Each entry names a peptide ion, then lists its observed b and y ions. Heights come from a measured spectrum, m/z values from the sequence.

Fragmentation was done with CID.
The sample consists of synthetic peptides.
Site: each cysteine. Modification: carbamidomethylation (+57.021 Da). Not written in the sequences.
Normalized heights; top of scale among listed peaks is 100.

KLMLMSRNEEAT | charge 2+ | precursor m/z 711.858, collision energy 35
242.186,3 b2
320.145,8 y3
360.170,6 y6^2
373.227,3 b3
449.188,8 y4
469.206,5 y8^2
486.311,3 b4
552.289,5 b9^2
563.231,7 y5
591.268,5 y10^2
616.810,29 b10^2
617.351,13 b5
652.328,100 b11^2
704.383,4 b6
719.332,2 y6
806.364,6 y7
860.484,13 b7
937.404,4 y8
974.527,28 b8
1050.488,2 y9
1103.570,37 b9
1181.529,2 y10
1232.613,15 b10
1294.613,3 y11
1303.650,2 b11

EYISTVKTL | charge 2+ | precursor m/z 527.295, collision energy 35
233.150,39 y2
281.184,1 y5^2
293.113,28 b2
361.245,76 y3
381.242,7 y7^2
406.197,15 b3
411.224,1 b7^2
460.313,33 y4
461.748,15 b8^2
462.774,4 y8^2
493.229,4 b4
561.361,34 y5
594.277,3 b5
648.393,100 y6
693.345,16 b6
761.477,37 y7
821.440,13 b7
922.488,12 b8
924.540,1 y8

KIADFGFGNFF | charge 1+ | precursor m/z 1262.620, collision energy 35
427.198,1 y3
428.250,4 b4
484.219,1 y4
575.319,14 b5
631.287,4 y5
632.340,7 b6
688.309,5 y6
779.409,29 b7
835.377,48 y7
836.430,19 b8
950.404,41 y8
950.473,41 b9
1021.441,6 y9
1097.542,100 b10
1134.526,4 y10

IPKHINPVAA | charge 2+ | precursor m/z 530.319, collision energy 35
161.092,2 y2
211.144,2 b2
260.160,1 y3
295.195,1 b5^2
339.239,4 b3
352.216,1 b6^2
357.213,9 y4
400.742,3 b7^2
425.251,2 y8^2
450.277,100 b8^2
471.256,6 y5
473.777,24 y9^2
476.298,4 b4
485.795,95 b9^2
584.340,1 y6
589.382,8 b5
703.425,15 b6
721.399,4 y7
800.478,1 b7
849.494,3 y8
899.546,7 b8
946.547,2 y9
970.583,1 b9

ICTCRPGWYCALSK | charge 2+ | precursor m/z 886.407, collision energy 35
274.122,4 b2
347.229,11 y3
375.170,4 b3
418.266,15 y4
423.191,1 b7^2
464.223,3 y7^2
492.734,1 y8^2
535.200,2 b4
541.260,5 y9^2
578.297,33 y5
597.763,9 b9^2
619.311,6 y10^2
677.778,12 b10^2
691.301,71 b5
699.326,31 y11^2
713.297,81 b11^2
741.360,53 y6
749.850,50 y12^2
769.839,30 b12^2
788.354,3 b6
813.355,29 b13^2
845.376,10 b7
927.439,5 y7
984.461,2 y8
1031.455,58 b8
1081.514,80 y9
1194.518,51 b9
1237.615,13 y10
1354.549,21 b10
1397.645,14 y11
1425.586,47 b11
1498.693,17 y12
1538.670,100 b12
1625.702,25 b13

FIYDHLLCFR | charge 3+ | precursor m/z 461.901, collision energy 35
175.119,1 y1
241.613,1 y3^2
261.160,8 b2
298.155,1 y4^2
322.187,1 y2
338.658,1 b5^2
354.697,1 y5^2
395.200,1 b6^2
423.226,2 y6^2
451.742,1 b7^2
480.740,2 y7^2
482.218,2 y3
531.758,1 b8^2
539.250,1 b4
562.271,100 y8^2
595.302,2 y4
605.292,1 b9^2
618.813,7 y9^2
676.309,1 b5
708.386,1 y5
789.393,1 b6
845.445,1 y6
902.477,1 b7
960.472,1 y7
1062.508,1 b8

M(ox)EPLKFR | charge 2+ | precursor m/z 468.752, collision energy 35
175.119,3 y1
277.085,12 b2
282.187,1 y4^2
308.162,1 b5^2
322.187,13 y2
330.713,37 y5^2
374.138,1 b3
395.235,1 y6^2
450.282,20 y3
487.222,2 b4
563.366,4 y4
615.317,1 b5
660.419,100 y5
762.385,2 b6
789.462,2 y6

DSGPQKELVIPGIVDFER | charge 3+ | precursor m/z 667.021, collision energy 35
226.119,1 y3^2
260.088,1 b3
304.162,1 y2
307.151,1 b6^2
357.140,1 b4
389.708,1 y6^2
428.214,1 b8^2
451.230,7 y3
466.745,100 y8^2
477.748,11 b9^2
485.199,2 b5
523.287,7 y9^2
534.290,28 b10^2
566.257,5 y4
572.822,1 y10^2
582.817,6 b11^2
611.327,5 b12^2
613.294,1 b6
629.364,1 y11^2
693.885,1 y12^2
717.404,7 b14^2
742.337,1 b7
774.917,1 b15^2
778.409,3 y6
835.431,4 y7
848.451,1 b16^2
855.421,2 b8
870.488,1 y15^2
898.999,1 y16^2
912.973,2 b17^2
932.484,48 y8
954.489,20 b9
1045.568,1 y9
1067.573,31 b10
1144.636,1 y10
1164.626,1 b11
1221.647,1 b12

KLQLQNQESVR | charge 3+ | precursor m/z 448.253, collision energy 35
137.597,1 y2^2
175.119,5 y1
181.113,1 y3^2
242.168,15 b4^2
242.186,15 b2
245.635,2 y4^2
274.187,8 y2
306.197,27 b5^2
309.664,11 y5^2
361.219,67 y3
363.219,24 b6^2
366.685,40 y6^2
370.245,38 b3
427.248,100 b7^2
430.715,26 y7^2
483.329,66 b4
487.257,39 y8^2
490.262,80 y4
491.769,57 b8^2
535.285,6 b9^2
584.820,1 b10^2
607.828,3 y10^2
611.388,33 b5
618.321,15 y5
725.430,9 b6
732.363,17 y6
853.489,3 b7
860.422,1 y7
982.532,1 b8
1069.564,1 b9